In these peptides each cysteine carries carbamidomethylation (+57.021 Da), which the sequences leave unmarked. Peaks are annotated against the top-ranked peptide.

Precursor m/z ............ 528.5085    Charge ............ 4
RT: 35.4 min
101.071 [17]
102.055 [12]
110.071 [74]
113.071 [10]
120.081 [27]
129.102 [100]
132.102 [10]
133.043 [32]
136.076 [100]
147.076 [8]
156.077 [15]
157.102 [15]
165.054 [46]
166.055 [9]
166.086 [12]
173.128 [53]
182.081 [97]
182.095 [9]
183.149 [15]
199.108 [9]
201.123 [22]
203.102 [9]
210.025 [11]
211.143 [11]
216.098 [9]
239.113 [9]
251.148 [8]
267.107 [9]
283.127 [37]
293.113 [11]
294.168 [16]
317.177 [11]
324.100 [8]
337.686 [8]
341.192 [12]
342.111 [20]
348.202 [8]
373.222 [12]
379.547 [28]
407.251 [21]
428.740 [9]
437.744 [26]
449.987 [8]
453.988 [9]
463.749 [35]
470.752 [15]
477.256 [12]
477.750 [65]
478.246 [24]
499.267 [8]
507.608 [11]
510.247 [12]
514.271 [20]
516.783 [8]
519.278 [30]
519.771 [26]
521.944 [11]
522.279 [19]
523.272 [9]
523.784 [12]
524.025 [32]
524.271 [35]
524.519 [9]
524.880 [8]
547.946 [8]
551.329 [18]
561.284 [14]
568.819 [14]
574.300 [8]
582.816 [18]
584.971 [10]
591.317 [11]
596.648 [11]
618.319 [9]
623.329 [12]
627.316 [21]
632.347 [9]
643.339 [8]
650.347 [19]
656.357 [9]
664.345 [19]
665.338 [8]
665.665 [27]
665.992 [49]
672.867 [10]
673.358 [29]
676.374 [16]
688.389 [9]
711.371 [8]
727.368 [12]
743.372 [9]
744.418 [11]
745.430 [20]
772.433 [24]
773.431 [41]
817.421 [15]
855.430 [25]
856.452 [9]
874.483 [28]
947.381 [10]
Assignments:
y1 182.08
y2 342.11
y7 947.38
b3 341.19
b5 551.33
b6 688.39
b7 817.42
b8++ 477.75
b10++ 582.82
b11++ 664.35
b13+++ 524.27
y2-H2O 324.10
b10-NH3++ 574.30
internal PLH 348.20
imm Q 101.07
imm E 102.06
imm H 110.07
imm C(cam) 133.04
imm Y 136.08
Peptide: RSPPLHEHPLYKDQACY (prob. 99%)
Explained intensity: 29% | Cleavages seen: 10 of 16 | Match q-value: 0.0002 | Protein's organism: Homo sapiens | Precursor neutral mass: 2110.005 Da

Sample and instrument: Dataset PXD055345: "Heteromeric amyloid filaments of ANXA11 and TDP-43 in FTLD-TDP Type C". This sample is of Homo sapiens origin. Sarkosyl-insoluble filaments were extracted from cortex of individuals with FTLD-TDP Type C and analysed by chymotryptic peptide mass spectrometry. The aim was to identify the proteins that make up the filaments, including ANXA11 together with TDP-43. Runs are STAGE-tip peptide fractions from two individuals. Sample conditions: material: prefrontal cortex, sarkosyl-insoluble filament extract; clinical group: FTLD-TDP type C; extract: sarkosyl-insoluble, chymotrypsin digest; fraction: 4. Protease used: chymotrypsin. The measurements used Q Exactive Plus as the mass spectrometer and HCD for fragmentation.